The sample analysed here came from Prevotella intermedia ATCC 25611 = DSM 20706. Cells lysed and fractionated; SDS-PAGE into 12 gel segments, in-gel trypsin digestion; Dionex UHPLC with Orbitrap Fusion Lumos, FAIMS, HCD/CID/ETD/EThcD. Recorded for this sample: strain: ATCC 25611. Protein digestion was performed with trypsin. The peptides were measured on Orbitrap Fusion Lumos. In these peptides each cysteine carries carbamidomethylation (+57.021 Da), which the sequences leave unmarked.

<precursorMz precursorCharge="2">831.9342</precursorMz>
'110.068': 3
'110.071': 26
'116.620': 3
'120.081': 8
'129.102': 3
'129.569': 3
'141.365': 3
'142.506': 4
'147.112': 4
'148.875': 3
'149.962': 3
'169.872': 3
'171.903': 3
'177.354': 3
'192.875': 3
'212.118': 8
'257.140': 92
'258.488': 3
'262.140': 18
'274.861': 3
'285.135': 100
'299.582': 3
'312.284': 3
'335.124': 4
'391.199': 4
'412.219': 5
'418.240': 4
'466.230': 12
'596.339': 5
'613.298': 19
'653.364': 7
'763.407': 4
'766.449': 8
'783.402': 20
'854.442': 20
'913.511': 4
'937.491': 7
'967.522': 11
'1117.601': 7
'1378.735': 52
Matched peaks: 147.112: y1 +K, 262.140: y2 +D, 466.230: y4 +GF, 613.298: y5 +F, 783.402: y7 +GI, 854.442: y8 +A, 967.522: y9 +L, 1378.735: y13, 763.407: y14^2 +F, 285.135: b2 +HF, 937.491: b9, 129.102: y1-18, 391.199: y3-18, 257.140: a2, 412.219: int. PNSL, 596.339: int. PNSLLA, 110.071: immonium H, 120.081: immonium F
Proposed peptide: HFPNSLLAGIFGFDK, probability 99%
Mods: none
Chemical formula: C80H115N19O20
Bonds covered: 10 of 14
Order taken from the database: P3-L6, G12-F13